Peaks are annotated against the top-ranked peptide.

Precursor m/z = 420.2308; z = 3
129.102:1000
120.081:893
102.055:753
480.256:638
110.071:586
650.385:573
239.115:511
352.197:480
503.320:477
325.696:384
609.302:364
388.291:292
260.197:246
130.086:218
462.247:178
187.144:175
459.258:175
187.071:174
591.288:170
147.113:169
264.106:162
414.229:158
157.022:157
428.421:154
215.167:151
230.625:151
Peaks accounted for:
imm. E: 102.055
imm. H: 110.071
imm. F: 120.081
y1-H2O+: 129.102
y1-NH3+: 130.086
y1+: 147.113
int(GE): 187.071
b2+: 239.115
y2+: 260.197
y5++: 325.696
b3+: 352.197
y3+: 388.291
precursor-H2O+++: 414.229
b5-H2O+: 462.247
b5+: 480.256
y4+: 503.320
b6-H2O+: 591.288
b6+: 609.302
y5+: 650.385
Top candidate: HTIAGEFDKIK, confident
Modifications: none | Monoisotopic mass: 1257.6717 Da | Intensity explained: 88% | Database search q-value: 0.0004 | Protein's organism: Eubacterium maltosivorans | Measured neutral mass: 1257.671 Da | Stretches of unproven order: H1-T2, A4-G5

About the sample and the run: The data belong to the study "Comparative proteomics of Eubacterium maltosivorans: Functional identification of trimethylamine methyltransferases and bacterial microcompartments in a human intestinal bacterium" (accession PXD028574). Source organism: Eubacterium maltosivorans. The sample: material: cells; medium: basal medium with 2.5 g/L peptone and 2.5 g/L yeast extract; treatment: betaine; dose: 20 mM; time: late exponential phase. Digestion enzyme: trypsin. The mass spectrometer used was Orbitrap Exploris 480, with HCD as the fragmentation method.